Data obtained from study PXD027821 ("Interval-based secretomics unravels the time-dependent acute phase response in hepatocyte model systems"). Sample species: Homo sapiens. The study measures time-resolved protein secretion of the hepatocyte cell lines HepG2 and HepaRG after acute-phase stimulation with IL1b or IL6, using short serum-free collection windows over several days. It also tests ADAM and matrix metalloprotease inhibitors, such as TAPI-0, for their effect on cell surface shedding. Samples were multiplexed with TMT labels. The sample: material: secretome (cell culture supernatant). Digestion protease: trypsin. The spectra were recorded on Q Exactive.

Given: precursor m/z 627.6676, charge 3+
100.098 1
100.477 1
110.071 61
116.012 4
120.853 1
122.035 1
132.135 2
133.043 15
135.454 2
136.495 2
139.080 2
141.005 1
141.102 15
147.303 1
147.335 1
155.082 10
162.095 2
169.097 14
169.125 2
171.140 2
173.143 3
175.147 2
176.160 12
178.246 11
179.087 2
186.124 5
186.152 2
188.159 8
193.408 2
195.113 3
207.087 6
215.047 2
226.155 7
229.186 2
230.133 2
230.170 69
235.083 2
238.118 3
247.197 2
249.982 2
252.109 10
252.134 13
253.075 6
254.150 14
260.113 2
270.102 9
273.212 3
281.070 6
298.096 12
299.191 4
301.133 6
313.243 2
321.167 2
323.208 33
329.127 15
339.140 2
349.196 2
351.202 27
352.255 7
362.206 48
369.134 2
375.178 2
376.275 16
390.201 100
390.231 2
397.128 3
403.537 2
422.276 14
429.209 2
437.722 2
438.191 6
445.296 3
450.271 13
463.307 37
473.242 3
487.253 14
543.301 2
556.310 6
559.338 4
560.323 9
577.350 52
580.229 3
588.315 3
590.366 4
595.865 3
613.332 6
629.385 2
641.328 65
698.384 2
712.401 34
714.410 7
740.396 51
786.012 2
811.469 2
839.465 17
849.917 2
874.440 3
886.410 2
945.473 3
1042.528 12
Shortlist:
1. [+229.1629]-C[+57.0215]PPGVVPAC[+57.0215]HNSK[+229.1629] | secure, 99%
Mods: a TMT 6/10/11-plex tag on the N-terminus, carbamidomethylation on C1, carbamidomethylation on C9 and a TMT 6/10/11-plex tag on K13
Formula: C75[13C]8H135N21[15N]2O22S2
Matched intensity: 78%
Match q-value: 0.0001
Source protein: Fatty acid synthase (FASN, P49327)
Protein's organism: Homo sapiens
Observed mass: 1879.981 Da
Residues whose order the peaks leave open: P3-G4
What each peak is:
- y1 +K[+229.1629], 376.275
- y2 +S, 463.307
- y3 +N, 577.350
- y4 +H, 714.410
- y5 +C[+57.0215], 874.440
- y5^2, 437.722
- y6 +A, 945.473
- y6^2, 473.242
- y7 +P, 1042.528
- b1 +[+229.1629]-C[+57.0215], 390.201
- b2 +P, 487.253
- b4 +PG, 641.328
- b5 +V, 740.396
- b6 +V, 839.465
- y2-H2O, 445.296
- y3-H2O, 559.338
- y3-NH3, 560.323
- y4-NH3^2, 349.196
- y5-NH3^2, 429.209
- a1, 362.206
- a3, 556.310
- a4, 613.332
- a5, 712.401
- a6, 811.469
- PA-CO internal, 141.102
- PG internal, 155.082
- PA internal, 169.097
- PP internal, 195.113
- HN internal, 252.109
- PPG internal, 252.134
- PGV internal, 254.150
- C[+57.0215]H-CO internal, 270.102
- C[+57.0215]H internal, 298.096
- PAC[+57.0215] internal, 329.127
- HNS internal, 339.140
- PPGV internal, 351.202
- AC[+57.0215]H internal, 369.134
- PPGVV internal, 450.271
- PAC[+57.0215]HN internal, 580.229
- imm(H), 110.071
- imm(C(cam)), 133.043
- intact tag, 230.170